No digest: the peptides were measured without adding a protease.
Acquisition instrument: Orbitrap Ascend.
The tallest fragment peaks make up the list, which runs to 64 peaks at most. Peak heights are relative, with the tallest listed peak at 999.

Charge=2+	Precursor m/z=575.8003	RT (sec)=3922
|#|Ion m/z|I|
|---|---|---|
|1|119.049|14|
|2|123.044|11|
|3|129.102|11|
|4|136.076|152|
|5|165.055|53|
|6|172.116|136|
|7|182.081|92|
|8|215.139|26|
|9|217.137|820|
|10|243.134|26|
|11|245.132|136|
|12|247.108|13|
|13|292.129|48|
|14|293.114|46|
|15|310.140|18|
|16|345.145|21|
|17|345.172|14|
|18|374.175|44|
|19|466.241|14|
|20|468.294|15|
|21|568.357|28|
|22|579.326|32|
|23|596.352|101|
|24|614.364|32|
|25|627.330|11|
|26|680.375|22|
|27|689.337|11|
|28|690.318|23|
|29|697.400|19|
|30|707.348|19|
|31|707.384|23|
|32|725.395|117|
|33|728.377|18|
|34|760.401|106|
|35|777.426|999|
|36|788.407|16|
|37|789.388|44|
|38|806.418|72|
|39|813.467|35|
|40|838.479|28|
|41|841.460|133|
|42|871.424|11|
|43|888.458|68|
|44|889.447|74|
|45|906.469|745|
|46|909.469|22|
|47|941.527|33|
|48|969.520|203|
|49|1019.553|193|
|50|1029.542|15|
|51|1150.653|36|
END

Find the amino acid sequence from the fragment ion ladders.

With m/z 575.8003 and charge 2+, the precursor has a neutral mass of 1149.586 Da.

y ladder from the C-terminus, baseline water + proton = 19.018:
y1 182.081: +163.063 = Y
y2 310.140: +128.059 = Q
y? 680.375: +370.235 = a stretch that the mass alone does not identify
y? 777.426: +97.051 = P
y? 906.469: +129.043 = E
y? 1019.553: +113.084 = L/I
What remains between the final y ion and the whole peptide (MH+)? 131.04 = M

We read the b series from the N-terminus, starting from a proton (1.007):
b2 245.132: +244.125 = perhaps F + P, or L/I + M (order unknown)
b3 374.175: +129.043 = E
b5 627.330: +253.155 = perhaps P + R (order unknown)
b6 728.377: +101.047 = T
b7 841.460: +113.083 = L/I
b8 969.520: +128.060 = Q
Beyond the last b ion, up to the whole peptide (MH+, less water): 163.06 = Y

From b 627.330, y 680.375 and the neutral mass: 156.10 = R

The peptide MIEPRTLQY is the match, with a theoretical mass of 1149.585 Da. Caveat: nothing in these steps tells L from I.

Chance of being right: 0.99
Explained peaks: 182.08 = y1 | 310.14 = y2 | 680.38 = y5 | 777.43 = y6 | 906.47 = y7 | 1019.55 = y8 | 245.13 = b2 | 374.18 = b3 | 627.33 = b5 | 728.38 = b6 | 841.46 = b7 | 969.52 = b8 | 292.13 = y2-H2O | 293.11 = y2-NH3 | 760.40 = y6-NH3 | 888.46 = y7-H2O | 889.45 = y7-NH3 | 217.14 = a2 | 813.47 = a7 | 941.53 = a8 | 215.14 = internal TL | 243.13 = internal IE | 468.29 = internal PRTL | 596.35 = internal PRTLQ | 136.08 = Imm-Y